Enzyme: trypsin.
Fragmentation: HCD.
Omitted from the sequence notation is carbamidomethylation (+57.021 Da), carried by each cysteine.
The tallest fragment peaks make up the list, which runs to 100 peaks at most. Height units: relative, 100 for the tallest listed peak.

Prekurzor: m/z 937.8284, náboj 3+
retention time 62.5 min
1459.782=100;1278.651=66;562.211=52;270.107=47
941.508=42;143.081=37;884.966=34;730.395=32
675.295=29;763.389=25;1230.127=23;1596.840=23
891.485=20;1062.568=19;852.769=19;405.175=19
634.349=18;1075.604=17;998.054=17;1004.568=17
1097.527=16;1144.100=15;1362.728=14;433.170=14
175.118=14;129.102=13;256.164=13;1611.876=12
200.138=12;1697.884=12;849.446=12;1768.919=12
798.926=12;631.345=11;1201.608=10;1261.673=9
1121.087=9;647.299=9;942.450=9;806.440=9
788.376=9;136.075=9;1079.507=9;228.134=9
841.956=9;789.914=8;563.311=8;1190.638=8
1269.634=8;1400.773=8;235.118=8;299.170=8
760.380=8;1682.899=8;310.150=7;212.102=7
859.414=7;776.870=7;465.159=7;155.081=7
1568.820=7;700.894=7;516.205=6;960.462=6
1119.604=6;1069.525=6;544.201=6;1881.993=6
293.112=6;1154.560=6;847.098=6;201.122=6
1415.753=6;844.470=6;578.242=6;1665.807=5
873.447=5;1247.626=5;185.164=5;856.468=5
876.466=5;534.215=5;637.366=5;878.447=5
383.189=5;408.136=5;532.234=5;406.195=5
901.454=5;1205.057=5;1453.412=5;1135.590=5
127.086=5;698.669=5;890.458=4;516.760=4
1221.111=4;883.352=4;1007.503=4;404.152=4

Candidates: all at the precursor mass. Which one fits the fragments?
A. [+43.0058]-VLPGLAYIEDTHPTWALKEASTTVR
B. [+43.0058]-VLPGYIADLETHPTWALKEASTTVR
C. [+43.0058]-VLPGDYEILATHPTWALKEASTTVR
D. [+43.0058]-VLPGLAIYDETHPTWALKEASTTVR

C, namely [+43.0058]-VLPGDYEILATHPTWALKEASTTVR. b and y ions that find a matching peak: 22 for A, 22 for B, 29 for C and 22 for D.

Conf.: almost certain, 99%
Explained peaks:
- y13, 1459.782
- y23^2, 1278.651
- int PGDYE, 562.211
- int PGD, 270.107
- y17^2, 941.508
- b1, 143.081
- y16^2, 884.966
- y13^2, 730.395
- int PGDYEI, 675.295
- y7, 763.389
- y22^2, 1230.127
- y14, 1596.840
- y8, 891.485
- y19^2, 1062.568
- y23^3, 852.769
- y6, 634.349
- y10, 1075.604
- y18^2, 998.054
- y9, 1004.568
- y20^2, 1144.100
- y12, 1362.728
- int PGDY, 433.170
- y1, 175.118
- b2, 256.164
- y15, 1697.884
- y15^2, 849.446
- y16, 1768.919
- y14^2, 798.926
- y11^2, 631.345
- y21^2, 1201.608
- y11, 1261.673
- Y immonium, 136.075
- y14-H2O^2, 789.914
- y5, 563.311
- b23^2, 1269.634
- int HP, 235.118
- int ATH, 310.150
- int GDYE, 465.159
- int PG, 155.081
- y17, 1881.993
- int YE, 293.112
- int TV, 201.122
- int LPGD, 383.189
- int DYE, 408.136
- int YEI, 406.195
- y20-NH3^2, 1135.590
- int PG-CO, 127.086
- y24^3, 890.458
- y22-H2O^2, 1221.111